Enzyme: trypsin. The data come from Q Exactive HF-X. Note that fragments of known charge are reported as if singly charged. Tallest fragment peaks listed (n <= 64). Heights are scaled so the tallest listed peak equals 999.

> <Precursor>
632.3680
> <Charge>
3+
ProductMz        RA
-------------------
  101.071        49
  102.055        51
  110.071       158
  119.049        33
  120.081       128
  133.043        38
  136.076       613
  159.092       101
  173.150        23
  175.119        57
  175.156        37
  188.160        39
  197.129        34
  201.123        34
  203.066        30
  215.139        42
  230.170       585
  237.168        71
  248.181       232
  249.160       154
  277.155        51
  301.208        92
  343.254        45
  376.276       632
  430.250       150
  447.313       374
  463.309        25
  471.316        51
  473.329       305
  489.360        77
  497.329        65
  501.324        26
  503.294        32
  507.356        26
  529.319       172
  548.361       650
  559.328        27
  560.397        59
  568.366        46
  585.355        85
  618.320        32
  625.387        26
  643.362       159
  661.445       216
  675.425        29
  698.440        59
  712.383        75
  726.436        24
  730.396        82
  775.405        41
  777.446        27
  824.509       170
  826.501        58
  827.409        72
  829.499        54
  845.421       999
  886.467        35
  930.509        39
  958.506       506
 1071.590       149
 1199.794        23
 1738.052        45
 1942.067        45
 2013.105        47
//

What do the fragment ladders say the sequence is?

The precursor sits at m/z 632.3680 with charge 3+, so the neutral mass is 1894.082 Da.

Reading the y ions from the C-terminus, with water plus a proton (19.018) as the start:
y1 376.276: +357.258 = K(+229.16)
y2 447.313: +71.037 = A
y3 548.361: +101.048 = T
y4 661.445: +113.084 = L/I
y5 824.509: +163.064 = Y
The whole peptide (MH+) lies 1070.58 above the last y ion, matching a gap, not read here

The b series goes from the N-terminus, and its starting value is a proton (1.007):
b1 301.208: +300.201 = A with the terminal +229.16
b2 430.250: +129.042 = E
b3 529.319: +99.069 = V
b4 643.362: +114.043 = N
b5 730.396: +87.034 = S
b6 845.421: +115.025 = D
b7 958.506: +113.085 = L/I
b8 1071.590: +113.084 = L/I

For the matched peptide, (tmt)-AEVNSDLIYITAK(tmt), the calculated mass is 1894.082 Da. Note that the steps do not separate L from I.

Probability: 99%
Annotated peaks: immonium E (102.055), immonium Y (136.076), int. IT-H2O (197.129), int. SD (203.066), int. IT (215.139), tag ion (230.170), int. IY-CO (249.160), int. IY (277.155), b1 (301.208), y1 (376.276), b2 (430.250), y2 (447.313), a3 (501.324), b3 (529.319), y3 (548.361), b4 (643.362), y4 (661.445), b5-H2O (712.383), b5 (730.396), y5 (824.509), b6-H2O (827.409), b6 (845.421), a7 (930.509), b7 (958.506), b8 (1071.590)